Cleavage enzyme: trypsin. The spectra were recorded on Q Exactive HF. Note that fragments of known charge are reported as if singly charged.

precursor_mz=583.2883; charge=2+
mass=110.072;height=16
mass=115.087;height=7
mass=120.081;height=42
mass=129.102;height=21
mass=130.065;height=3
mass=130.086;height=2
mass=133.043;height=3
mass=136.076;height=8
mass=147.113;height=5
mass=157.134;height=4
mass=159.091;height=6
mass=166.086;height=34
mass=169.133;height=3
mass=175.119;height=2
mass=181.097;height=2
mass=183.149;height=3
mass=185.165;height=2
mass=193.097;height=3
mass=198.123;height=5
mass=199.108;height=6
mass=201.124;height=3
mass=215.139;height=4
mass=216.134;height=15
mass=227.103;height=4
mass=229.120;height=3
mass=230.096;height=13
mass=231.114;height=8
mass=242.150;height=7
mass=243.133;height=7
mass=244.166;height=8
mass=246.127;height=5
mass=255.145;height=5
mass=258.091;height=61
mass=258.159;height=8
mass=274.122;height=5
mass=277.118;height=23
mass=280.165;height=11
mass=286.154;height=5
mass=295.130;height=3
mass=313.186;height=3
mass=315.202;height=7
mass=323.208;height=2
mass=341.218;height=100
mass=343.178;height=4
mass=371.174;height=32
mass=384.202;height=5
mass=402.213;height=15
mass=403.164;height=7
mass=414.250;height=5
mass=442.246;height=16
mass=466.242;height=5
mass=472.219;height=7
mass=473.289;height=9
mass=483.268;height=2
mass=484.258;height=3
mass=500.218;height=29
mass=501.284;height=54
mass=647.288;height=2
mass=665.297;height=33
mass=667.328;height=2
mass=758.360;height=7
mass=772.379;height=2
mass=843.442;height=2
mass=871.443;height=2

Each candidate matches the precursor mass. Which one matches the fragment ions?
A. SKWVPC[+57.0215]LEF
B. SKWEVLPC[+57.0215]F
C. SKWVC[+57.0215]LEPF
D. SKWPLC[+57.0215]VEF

A, peptide SKWVPC[+57.0215]LEF.

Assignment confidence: confident
Peak assignments:
m/z 120.081: immonium F
m/z 133.043: immonium C(cam)
m/z 159.091: immonium W
m/z 166.086: y1
m/z 198.123: b2-H2O
m/z 199.108: b2-NH3
m/z 216.134: b2
m/z 277.118: y2-H2O
m/z 295.130: y2
m/z 371.174: b6-NH3(2+)
m/z 384.202: b3-H2O
m/z 402.213: b3
m/z 403.164: int. C[+57.0215]LE
m/z 414.250: int. KWV
m/z 473.289: a4
m/z 483.268: b4-H2O
m/z 484.258: b4-NH3
m/z 500.218: int. PC[+57.0215]LE
m/z 501.284: b4
m/z 647.288: y5-H2O
m/z 665.297: y5
m/z 758.360: b6
m/z 871.443: b7